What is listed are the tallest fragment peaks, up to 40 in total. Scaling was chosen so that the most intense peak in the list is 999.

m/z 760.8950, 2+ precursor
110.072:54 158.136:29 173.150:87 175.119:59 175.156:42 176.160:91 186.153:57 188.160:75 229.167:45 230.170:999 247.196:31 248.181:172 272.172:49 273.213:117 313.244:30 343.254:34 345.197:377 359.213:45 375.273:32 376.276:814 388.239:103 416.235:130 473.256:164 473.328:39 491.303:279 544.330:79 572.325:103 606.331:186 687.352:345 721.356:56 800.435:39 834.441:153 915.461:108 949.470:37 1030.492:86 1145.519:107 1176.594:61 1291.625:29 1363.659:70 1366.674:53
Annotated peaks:
376.276: y1+ +K[+229.1629]
491.303: y2+ +D
606.331: y3+ +D
834.441: y5+ +VE
949.470: y6+ +D
416.235: b2+ +[+229.1629]-AD
915.461: b6+
1030.492: b7+ +D
1145.519: b8+ +D
273.213: a1+
388.239: a2+
230.170: whole tag
Rank 1: [+229.1629]-ADRDVEDDK[+229.1629] [highly likely, 85%]; else other [less likely, 15%]
Molecular formula: C57[13C]8H107N15[15N]2O24; Mass error: -8.5 ppm; Share of listed intensity explained: 57%; Bond coverage: 6 of 8; Precursor neutral mass: 1519.775 Da; Order taken from the database: A1-D2, V5-E6

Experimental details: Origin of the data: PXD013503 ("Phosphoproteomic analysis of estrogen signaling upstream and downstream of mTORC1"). The sample was taken from Homo sapiens. Experimental condition: strain: MCF-7; material: cells; mixed conditions: estrogen; estrogen plus rapamycin. Data were collected on Q Exactive.